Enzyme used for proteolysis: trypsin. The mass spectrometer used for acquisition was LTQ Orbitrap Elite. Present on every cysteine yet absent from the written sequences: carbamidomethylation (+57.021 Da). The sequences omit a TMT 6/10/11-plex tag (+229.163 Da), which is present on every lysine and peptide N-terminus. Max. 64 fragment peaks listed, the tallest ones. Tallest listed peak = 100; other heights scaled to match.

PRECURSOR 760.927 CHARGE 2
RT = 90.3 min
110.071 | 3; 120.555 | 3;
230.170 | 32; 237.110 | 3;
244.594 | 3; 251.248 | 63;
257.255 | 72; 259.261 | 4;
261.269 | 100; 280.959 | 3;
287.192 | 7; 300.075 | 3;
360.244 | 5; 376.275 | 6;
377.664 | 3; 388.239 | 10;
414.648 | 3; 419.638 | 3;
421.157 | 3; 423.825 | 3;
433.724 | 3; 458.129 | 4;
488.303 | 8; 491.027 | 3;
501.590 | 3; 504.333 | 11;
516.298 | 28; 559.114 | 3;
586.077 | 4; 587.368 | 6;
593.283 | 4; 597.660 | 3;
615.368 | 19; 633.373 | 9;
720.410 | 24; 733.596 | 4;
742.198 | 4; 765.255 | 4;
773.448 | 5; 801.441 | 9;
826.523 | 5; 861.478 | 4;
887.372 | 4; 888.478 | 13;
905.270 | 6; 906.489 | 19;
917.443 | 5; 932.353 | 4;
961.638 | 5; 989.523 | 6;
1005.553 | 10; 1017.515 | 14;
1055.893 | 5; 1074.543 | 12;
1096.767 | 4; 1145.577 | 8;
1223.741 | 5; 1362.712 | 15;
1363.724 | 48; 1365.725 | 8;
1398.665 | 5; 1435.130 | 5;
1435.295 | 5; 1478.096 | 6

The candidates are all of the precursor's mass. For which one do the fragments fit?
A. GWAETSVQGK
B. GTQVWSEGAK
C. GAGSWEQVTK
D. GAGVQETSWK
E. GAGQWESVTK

B (GTQVWSEGAK). Per candidate, the matched b and y ions number 3 for A, 15 for B, 3 for C, 3 for D and 3 for E.

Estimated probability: 99%
Peak assignments: 230.170 -> cleaved tag | 287.192 -> b1 | 360.244 -> a2 | 376.275 -> y1 | 388.239 -> b2 | 488.303 -> a3 | 504.333 -> y3 | 516.298 -> b3 | 587.368 -> a4 | 615.368 -> b4 | 633.373 -> y4 | 720.410 -> y5 | 773.448 -> a5 | 801.441 -> b5 | 888.478 -> b6 | 906.489 -> y6 | 989.523 -> a7 | 1005.553 -> y7 | 1017.515 -> b7 | 1074.543 -> b8 | 1145.577 -> b9